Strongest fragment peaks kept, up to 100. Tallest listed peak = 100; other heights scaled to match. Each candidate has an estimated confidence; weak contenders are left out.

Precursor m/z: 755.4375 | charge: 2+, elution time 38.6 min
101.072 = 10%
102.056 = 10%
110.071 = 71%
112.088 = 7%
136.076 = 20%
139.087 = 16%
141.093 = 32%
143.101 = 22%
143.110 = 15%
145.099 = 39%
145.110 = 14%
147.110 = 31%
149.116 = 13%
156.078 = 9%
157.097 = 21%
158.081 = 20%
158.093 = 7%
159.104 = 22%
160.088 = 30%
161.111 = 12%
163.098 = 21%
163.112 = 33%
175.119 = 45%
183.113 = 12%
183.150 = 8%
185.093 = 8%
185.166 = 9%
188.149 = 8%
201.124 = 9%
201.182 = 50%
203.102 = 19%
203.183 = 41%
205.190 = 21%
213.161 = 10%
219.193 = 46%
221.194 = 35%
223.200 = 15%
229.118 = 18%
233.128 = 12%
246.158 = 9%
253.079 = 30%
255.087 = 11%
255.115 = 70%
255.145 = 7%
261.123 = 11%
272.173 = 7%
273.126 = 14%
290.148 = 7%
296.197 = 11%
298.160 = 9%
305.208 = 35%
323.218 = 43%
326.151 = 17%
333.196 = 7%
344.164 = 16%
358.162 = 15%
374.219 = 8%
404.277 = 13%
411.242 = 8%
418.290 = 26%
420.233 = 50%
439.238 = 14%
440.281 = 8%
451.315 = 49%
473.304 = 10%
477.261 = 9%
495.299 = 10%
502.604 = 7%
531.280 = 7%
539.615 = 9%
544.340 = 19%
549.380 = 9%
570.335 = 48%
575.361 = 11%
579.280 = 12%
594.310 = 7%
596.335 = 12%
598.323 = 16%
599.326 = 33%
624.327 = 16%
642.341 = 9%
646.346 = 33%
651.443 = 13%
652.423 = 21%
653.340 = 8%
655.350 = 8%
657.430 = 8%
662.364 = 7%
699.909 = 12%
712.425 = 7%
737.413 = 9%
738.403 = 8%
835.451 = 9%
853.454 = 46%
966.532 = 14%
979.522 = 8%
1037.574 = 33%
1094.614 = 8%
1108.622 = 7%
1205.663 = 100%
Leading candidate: [iTRAQ8plex]-PAALPADLQGPR
Estimated probability: 0.85
Alternative assignments: another sequence or form (0.15)
Modifications: an iTRAQ 8-plex tag on the N-terminus | Formula: C60[13C]7H112N19[15N]O19 | Precursor error: -0.9 ppm | Matched intensity: 15% | Bond coverage: 7 of 11 | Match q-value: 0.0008 | Organism: Penaeus vannamei | Measured neutral mass: 1508.860 Da | Peptide ends: one end was not made by the enzyme | Order not shown by the fragments: P5-D7, L8-G10
Ions assigned:
ion	m/z
y1	175.12
y2	272.17
y5	570.34
y8	853.45
y9	966.53
y10	1037.57
y11	1108.62
b2	473.30
b3	544.34
b4	657.43
y1-NH3	158.09
y2-NH3	255.15
y7-H2O	738.40
y8-H2O	835.45
imm Q	101.07
imm R-NH3	112.09

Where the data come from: Species of origin: Penaeus vannamei. Recorded for this sample: material: hepatopancreas; treatment: white spot syndrome virus infection; time: 12 h post infection. Digestion of the proteins employed trypsin. Instrument: Q Exactive HF.